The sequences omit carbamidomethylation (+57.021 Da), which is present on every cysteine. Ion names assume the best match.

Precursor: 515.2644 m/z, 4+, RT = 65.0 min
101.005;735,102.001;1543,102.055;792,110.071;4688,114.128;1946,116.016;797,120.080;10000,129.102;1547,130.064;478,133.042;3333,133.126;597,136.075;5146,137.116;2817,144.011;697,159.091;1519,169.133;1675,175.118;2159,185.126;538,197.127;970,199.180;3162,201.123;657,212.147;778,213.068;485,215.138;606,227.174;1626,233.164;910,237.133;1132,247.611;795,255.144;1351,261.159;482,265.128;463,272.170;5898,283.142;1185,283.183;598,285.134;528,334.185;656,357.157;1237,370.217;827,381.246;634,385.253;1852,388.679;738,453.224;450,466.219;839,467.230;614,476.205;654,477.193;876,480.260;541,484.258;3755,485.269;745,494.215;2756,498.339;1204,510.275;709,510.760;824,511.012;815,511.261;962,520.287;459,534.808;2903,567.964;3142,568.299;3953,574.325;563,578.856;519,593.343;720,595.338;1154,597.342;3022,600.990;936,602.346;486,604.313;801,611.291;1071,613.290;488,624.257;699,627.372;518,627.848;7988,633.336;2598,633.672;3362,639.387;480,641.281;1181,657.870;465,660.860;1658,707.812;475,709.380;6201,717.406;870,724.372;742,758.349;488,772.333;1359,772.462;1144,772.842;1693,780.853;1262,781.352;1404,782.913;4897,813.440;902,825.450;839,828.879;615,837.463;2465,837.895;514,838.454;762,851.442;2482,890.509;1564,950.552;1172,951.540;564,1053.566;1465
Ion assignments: 175.12: y1 +R, 272.17: y2 +P, 385.25: y3 +I, 498.34: y4 +I, 813.44: y7 +GEE, 485.27: y8^2 +R, 534.81: y9^2 +V, 627.85: y10^2 +W, 709.38: y11^2 +Y, 782.91: y12^2 +F, 851.44: y13^2 +H, 567.96: y13^3, 600.99: y14^3 +V, 633.34: y15^3 +P, 357.16: b3 +CPV, 494.22: b4 +H, 247.61: b4^2, 641.28: b5 +F, 780.85: b12^2, 255.14: y2-NH3, 951.54: y8-H2O, 476.21: b4-H2O, 707.81: b11-NH3^2, 772.33: b12-NH3^2, 828.88: b13-NH3^2, 133.04: a1, 466.22: a4, 613.29: a5, 510.76: parent-H2O^4, 169.13: int(PV-CO), 197.13: int(PV), 199.18: int(II-CO), 227.17: int(II), 237.13: int(VH), 285.13: int(HF), 334.19: int(PVH), 102.06: immonium E, 110.07: immonium H, 120.08: immonium F, 136.08: immonium Y, 159.09: immonium W, 511.01: parent-H2O^4 M+1, 511.26: parent-H2O^4 M+2, 568.30: y13^3 M+1, 633.67: y15^3 M+1, 781.35: b12^2 M+1
Possible peptides:
- CPVHFYWVRGEEIIPR (very strong, 99%)
Modifications: only the fixed ones | Theoretical neutral mass: 2057.0305 Da | Error: -1.0 ppm | Intensity explained: 66% | Protein match: Large ribosomal subunit protein mL65 (MRPS30, Q9NP92) | Measured neutral mass: 2057.028 Da | Stretches of unproven order: G10-E12

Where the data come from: Derived from Homo sapiens. The digestion used trypsin. Fragmentation used: HCD.